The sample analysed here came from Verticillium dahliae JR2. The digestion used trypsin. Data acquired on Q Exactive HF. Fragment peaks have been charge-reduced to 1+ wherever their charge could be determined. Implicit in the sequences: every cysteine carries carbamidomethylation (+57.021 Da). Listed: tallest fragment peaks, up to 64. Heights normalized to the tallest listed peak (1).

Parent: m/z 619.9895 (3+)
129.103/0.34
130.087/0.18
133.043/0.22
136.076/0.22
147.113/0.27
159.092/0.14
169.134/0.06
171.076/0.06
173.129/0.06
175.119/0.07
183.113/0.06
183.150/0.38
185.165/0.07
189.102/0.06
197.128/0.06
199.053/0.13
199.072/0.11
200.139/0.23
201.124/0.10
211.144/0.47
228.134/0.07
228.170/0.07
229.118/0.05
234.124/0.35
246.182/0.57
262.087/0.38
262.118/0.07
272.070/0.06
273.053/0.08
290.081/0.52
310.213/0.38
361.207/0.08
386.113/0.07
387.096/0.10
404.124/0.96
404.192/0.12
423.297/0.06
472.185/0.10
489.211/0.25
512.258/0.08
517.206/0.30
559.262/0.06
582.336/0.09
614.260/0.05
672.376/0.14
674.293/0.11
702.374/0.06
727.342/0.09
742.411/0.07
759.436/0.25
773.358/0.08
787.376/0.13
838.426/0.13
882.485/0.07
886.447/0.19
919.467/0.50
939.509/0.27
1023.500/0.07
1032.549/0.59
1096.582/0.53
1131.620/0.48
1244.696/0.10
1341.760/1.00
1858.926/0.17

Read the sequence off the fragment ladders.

With m/z 619.9895 and charge 3+, the precursor has a neutral mass of 1856.947 Da.

Stepping through the y ions from the C-terminus, beginning from water plus a proton (19.018):
y1 147.113: +128.095 = K
y2 246.182: +99.069 = V
y3 361.207: +115.025 = D
y? 759.436: +398.229 = a gap, left open
y? 919.467: +160.031 = C(+57.02)
y? 1032.549: +113.082 = L/I
y? 1131.620: +99.071 = V
y? 1244.696: +113.076 = L/I
y? 1341.760: +97.064 = P
Final y -> MH+: 516.19 = a gap, left open

b ladder (N-terminus first), start = proton (1.007):
b2 290.081: +289.074 = a gap that fits C(+57.02) + E (order open)
b3 404.124: +114.043 = N
b4 517.206: +113.082 = L/I
b5 614.260: +97.054 = P
b6 727.342: +113.082 = L/I

These steps get as far as {289.074}NLPLVLC{398.229}DVK, leaving the gaps open. L stands for leucine or isoleucine, which have the same mass.

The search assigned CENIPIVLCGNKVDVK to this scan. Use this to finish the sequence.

289.074 = C[Carbamidomethyl]E (calculated 289.073)
398.229 = GNKV (calculated 398.228)
The whole peptide comes to 1856.949 Da, against 1856.947 measured.

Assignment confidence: 0.99
What each peak is: 129.103 -> y1-18; 130.087 -> y1-17; 133.043 -> a1; 147.113 -> y1; 183.150 -> int. IP-28; 200.139 -> int. NI-28; 211.144 -> int. IP; 228.134 -> int. NI; 228.170 -> y2-18; 246.182 -> y2; 262.087 -> a2; 272.070 -> b2-18; 290.081 -> b2; 310.213 -> int. PIV; 361.207 -> y3; 386.113 -> b3-18; 387.096 -> b3-17; 404.124 -> b3; 423.297 -> int. IPIV; 489.211 -> a4; 517.206 -> b4; 614.260 -> b5; 727.342 -> b6; 742.411 -> y7-17; 759.436 -> y7; 919.467 -> y8; 1032.549 -> y9; 1131.620 -> y10; 1244.696 -> y11; 1341.760 -> y12